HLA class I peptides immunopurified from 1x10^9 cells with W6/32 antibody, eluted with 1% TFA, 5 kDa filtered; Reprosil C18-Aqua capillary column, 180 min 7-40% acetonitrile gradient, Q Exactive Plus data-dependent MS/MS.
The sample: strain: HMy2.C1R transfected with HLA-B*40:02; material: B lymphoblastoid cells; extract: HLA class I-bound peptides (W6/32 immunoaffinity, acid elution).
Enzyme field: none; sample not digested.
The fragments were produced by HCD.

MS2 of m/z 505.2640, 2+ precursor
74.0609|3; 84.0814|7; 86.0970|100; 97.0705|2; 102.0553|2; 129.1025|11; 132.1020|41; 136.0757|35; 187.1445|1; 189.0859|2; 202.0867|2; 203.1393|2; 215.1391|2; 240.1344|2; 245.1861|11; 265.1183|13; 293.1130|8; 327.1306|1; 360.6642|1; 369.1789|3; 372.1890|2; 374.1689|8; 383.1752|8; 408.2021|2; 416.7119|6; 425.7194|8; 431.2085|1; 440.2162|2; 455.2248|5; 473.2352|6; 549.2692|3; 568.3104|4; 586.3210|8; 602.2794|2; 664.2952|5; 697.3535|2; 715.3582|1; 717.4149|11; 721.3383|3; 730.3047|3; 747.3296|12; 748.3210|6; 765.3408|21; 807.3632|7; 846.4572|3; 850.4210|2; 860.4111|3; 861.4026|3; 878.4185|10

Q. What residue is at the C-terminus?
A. L/I = leucine or isoleucine.

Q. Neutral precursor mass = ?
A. The neutral mass is 1008.513 Da, from (m/z − 1.00728) × 2.

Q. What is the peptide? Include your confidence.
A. YEKQDTLL
Probability: 99%
Also possible: none in contention

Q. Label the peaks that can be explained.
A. y1 at 132.10; y2 at 245.19; y6 at 717.41; y7 at 846.46; b2 at 293.11; b4 at 549.27; b5 at 664.30; b6 at 765.34; b6^2+ at 383.18; b7 at 878.42; b6-H2O at 747.33; b6-NH3 at 748.32; b6-H2O^2+ at 374.17; b7-H2O at 860.41; b7-NH3 at 861.40; a2 at 265.12; int(TL-CO) at 187.14; int(TL) at 215.14; int(KQD) at 372.19; int(KQDT) at 473.24; immonium T at 74.06; immonium K-NH3 at 84.08; immonium L/I at 86.10; immonium E at 102.06; immonium Y at 136.08

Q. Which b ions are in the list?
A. b2, b4, b5, b6 and b7.

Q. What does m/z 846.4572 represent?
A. Ion y7 is the peak at m/z 846.4572: the last 7 residues (EKQDTLL), charge 1+.

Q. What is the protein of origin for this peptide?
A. Dolichyl-diphosphooligosaccharide--protein glycosyltransferase subunit STT3A (STT3A, P46977), residues 11 to 18.

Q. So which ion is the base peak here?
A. The peak at m/z 86.0970 is assigned to immonium L/I, which represents the immonium ion of leucine or isoleucine.